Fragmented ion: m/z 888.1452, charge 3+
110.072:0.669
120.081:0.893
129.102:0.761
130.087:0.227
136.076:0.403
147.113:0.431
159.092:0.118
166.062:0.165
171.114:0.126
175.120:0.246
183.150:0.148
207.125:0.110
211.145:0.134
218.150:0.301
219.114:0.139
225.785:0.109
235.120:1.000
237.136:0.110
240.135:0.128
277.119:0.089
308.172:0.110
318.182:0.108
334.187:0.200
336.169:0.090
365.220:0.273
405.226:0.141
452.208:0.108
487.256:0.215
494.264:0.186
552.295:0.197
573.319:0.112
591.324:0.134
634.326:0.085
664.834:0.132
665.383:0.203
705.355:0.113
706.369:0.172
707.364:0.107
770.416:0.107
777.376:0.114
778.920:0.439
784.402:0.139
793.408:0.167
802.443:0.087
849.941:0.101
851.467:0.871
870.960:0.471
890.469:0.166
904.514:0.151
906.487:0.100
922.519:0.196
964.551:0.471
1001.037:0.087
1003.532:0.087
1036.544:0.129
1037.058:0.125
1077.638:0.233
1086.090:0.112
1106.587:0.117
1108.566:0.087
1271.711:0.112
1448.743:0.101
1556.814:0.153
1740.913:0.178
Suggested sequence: EKPHVAFLPSPGMGHIIPLFEFAK
Assignment confidence: secure
Theoretical neutral mass: 2661.4141 Da | Explained intensity: 81% | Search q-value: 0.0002 | Measured neutral mass: 2661.414 Da
Assigned peaks:
110.072:0.669 immonium H
120.081:0.893 immonium F
129.102:0.761 y1-18
130.087:0.227 y1-17
136.076:0.403 n/a
147.113:0.431 y1
159.092:0.118 n/a
166.062:0.165 n/a
171.114:0.126 int. VA
175.120:0.246 n/a
183.150:0.148 int. LP-28
207.125:0.110 int. PH-28
211.145:0.134 int. LP
218.150:0.301 y2
219.114:0.139 int. AF
225.785:0.109 n/a
235.120:1.000 int. PH
237.136:0.110 int. HV
240.135:0.128 b2-18
277.119:0.089 int. FE
308.172:0.110 int. HVA
318.182:0.108 int. VAF
334.187:0.200 int. PHV
336.169:0.090 n/a
365.220:0.273 y3
405.226:0.141 b7^2
452.208:0.108 n/a
487.256:0.215 int. PLFE
494.264:0.186 y4
552.295:0.197 int. PHVAF
573.319:0.112 b5-18
591.324:0.134 b5
634.326:0.085 int. PLFEF
664.834:0.132 n/a
665.383:0.203 n/a
705.355:0.113 n/a
706.369:0.172 n/a
707.364:0.107 n/a
770.416:0.107 y14-17^2
777.376:0.114 n/a
778.920:0.439 y14^2
784.402:0.139 b15-18^2
793.408:0.167 b15^2
802.443:0.087 n/a
849.941:0.101 b16^2
851.467:0.871 y7
870.960:0.471 y16^2
890.469:0.166 n/a
904.514:0.151 b8-18
906.487:0.100 b17^2
922.519:0.196 b8
964.551:0.471 y8
1001.037:0.087 y18^2
1003.532:0.087 n/a
1036.544:0.129 y19^2
1037.058:0.125 n/a
1077.638:0.233 y9
1086.090:0.112 y20^2
1106.587:0.117 b10
1108.566:0.087 n/a
1271.711:0.112 y11
1448.743:0.101 b14
1556.814:0.153 y14
1740.913:0.178 y16

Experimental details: The digesting enzyme was trypsin. Ion dissociation was performed by HCD.